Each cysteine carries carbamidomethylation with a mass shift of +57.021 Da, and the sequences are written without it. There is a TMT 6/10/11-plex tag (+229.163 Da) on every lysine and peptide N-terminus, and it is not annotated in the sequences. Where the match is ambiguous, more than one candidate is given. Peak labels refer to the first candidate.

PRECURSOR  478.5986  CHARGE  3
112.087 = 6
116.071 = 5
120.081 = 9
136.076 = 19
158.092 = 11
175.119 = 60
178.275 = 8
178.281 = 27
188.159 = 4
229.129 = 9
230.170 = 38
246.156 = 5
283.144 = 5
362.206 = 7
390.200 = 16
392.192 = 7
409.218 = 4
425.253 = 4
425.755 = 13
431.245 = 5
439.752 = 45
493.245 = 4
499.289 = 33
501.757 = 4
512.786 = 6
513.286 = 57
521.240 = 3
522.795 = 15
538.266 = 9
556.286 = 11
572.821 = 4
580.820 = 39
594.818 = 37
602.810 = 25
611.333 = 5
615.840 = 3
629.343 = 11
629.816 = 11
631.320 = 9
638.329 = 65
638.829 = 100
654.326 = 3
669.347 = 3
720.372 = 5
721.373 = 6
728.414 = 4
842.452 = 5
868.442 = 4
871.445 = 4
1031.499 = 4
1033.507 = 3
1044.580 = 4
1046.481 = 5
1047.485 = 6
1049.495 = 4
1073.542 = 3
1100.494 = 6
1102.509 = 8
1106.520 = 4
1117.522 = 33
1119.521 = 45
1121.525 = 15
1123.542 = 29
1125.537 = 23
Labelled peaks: immonium R-NH3 (112.09); immonium F (120.08); immonium Y (136.08); y(1)-NH3 (158.09); y(1) (175.12); y(2)-NH3 (229.13); cleaved tag (230.17); y(2) (246.16); a(1) (362.21); b(1) (390.20); y(3)-NH3 (392.19); y(3) (409.22); b(3)^2+ (439.75); a(2) (493.25); b(4)^2+ (513.29); b(2) (521.24); y(6)^2+ (522.80); y(4) (556.29); b(5)^2+ (594.82); y(6) (1044.58)
Sequences that fit:
* CMKFYAR: almost certain, 99%
Modified residues: only the fixed ones
Explained intensity: 37%
Precursor neutral mass: 1432.774 Da
Peptide ends: one end was not made by the enzyme
Order taken from the database: none

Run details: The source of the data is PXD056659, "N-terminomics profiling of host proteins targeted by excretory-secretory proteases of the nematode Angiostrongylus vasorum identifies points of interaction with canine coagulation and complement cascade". Organisms in this study: Canis lupus familiaris and Angiostrongylus vasorum. Sample details: material: serum; health: healthy; tmt channels: Angiostrongylus vasorum ESP-treated and PBS control, 5 dogs each; extract: post-polymer N-terminal peptides (TAILS). The peptides come from proteins digested with trypsin. The measurements used Orbitrap Fusion Lumos as the mass spectrometer and HCD for fragmentation.